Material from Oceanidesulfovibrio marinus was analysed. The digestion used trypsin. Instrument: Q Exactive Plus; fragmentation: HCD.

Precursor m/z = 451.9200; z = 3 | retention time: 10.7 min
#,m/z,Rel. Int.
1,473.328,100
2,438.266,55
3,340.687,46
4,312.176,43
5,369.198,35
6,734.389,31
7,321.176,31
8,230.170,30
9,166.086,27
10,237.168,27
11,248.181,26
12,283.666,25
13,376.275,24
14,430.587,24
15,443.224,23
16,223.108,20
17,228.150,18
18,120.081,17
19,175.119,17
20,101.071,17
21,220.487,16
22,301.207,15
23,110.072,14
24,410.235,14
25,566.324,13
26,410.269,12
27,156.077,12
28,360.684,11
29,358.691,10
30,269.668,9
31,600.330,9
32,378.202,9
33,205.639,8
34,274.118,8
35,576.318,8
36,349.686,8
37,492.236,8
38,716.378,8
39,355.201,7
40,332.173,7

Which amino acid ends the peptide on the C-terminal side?
Lysine [K].

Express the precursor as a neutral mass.
With 1.00728 as the proton mass, (m/z − 1.00728) × 3 = 1352.738 Da.

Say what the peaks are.
y1 at 376.275; y2 at 473.328; y2++ at 237.168; b4 at 576.318; b6 at 734.389; b6-H2O at 716.378; precursor-CH4SO+++ at 430.587; tag ion at 230.170

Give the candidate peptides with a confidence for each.
(tmt)-TSGTTGM(ox)PK(tmt) 0.99

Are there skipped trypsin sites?
Zero missed sites.